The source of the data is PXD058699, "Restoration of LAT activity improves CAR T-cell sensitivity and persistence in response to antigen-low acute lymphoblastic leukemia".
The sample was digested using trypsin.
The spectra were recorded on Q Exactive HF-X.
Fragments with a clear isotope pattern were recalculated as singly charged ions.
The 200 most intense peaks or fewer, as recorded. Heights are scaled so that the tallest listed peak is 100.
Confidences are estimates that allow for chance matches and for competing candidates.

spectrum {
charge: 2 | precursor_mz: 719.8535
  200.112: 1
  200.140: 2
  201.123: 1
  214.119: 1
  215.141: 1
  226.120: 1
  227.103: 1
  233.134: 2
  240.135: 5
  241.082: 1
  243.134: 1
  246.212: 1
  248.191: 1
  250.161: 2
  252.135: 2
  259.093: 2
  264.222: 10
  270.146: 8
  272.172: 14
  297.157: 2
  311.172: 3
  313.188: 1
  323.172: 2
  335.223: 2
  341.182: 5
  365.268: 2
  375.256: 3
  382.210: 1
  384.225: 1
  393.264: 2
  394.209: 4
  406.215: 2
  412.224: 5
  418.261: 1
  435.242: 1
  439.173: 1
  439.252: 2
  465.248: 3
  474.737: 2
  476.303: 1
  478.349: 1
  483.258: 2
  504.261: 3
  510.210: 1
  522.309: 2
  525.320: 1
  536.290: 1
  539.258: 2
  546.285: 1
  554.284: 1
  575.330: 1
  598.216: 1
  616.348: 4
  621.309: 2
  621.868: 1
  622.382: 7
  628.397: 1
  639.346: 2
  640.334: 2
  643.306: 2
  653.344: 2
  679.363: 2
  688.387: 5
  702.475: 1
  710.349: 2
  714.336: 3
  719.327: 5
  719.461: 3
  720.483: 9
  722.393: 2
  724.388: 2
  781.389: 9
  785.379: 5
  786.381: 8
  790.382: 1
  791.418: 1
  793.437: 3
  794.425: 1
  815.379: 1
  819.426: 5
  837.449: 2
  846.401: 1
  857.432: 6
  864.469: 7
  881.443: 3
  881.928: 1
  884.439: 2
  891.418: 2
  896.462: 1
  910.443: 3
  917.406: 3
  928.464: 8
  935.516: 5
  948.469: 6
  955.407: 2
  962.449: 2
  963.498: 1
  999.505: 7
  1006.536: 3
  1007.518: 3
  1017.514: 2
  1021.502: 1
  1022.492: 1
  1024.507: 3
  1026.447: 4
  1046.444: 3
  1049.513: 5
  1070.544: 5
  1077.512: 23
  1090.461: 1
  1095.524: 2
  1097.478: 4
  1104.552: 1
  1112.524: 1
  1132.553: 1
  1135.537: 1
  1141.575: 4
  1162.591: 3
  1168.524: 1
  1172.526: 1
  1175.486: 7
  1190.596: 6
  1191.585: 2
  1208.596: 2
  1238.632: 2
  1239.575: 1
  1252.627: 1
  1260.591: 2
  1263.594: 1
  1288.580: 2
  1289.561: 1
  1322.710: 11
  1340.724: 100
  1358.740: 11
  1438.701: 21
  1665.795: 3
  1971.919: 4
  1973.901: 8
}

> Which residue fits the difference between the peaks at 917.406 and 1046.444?
Delta = 129.038; match: glutamate (E) (residue mass 129.043).

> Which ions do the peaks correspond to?
233.134 = b2-NH3 | 246.212 = y2-H2O | 250.161 = b2 | 264.222 = y2 | 375.256 = y3-H2O | 393.264 = y3 | 435.242 = b4 | 474.737 = b9-H3PO4++ | 504.261 = b5-H3PO4 | 522.309 = y4 | 539.258 = b10-H3PO4++ | 546.285 = y10-H3PO4++ | 653.344 = y5 | 688.387 = b7-H3PO4 | 724.388 = y6 | 819.426 = b8-H3PO4 | 917.406 = b8 | 948.469 = b9-H3PO4 | 963.498 = y9-H3PO4 | 1046.444 = b9 | 1077.512 = b10-H3PO4 | 1172.526 = y10-NH3 | 1175.486 = b10 | 1190.596 = b11-H3PO4 | 1288.580 = b11 | 1438.701 = parent

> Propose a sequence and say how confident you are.
* SR[Label:13C(6)]QGS[Phospho]LAMEELK[Label:2H(4)]	high, 95%

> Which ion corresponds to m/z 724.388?
You are looking at y6 at m/z 724.388, which corresponds to the last 6 residues (AMEELK), charge 1+.

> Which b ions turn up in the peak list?
b2, b4, b8, b9, b10 and b11.

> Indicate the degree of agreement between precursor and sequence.
Error -0.5 ppm vs. calculated m/z 719.8539.

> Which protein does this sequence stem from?
Leukosialin (SPN, P16150), residues 351 to 362.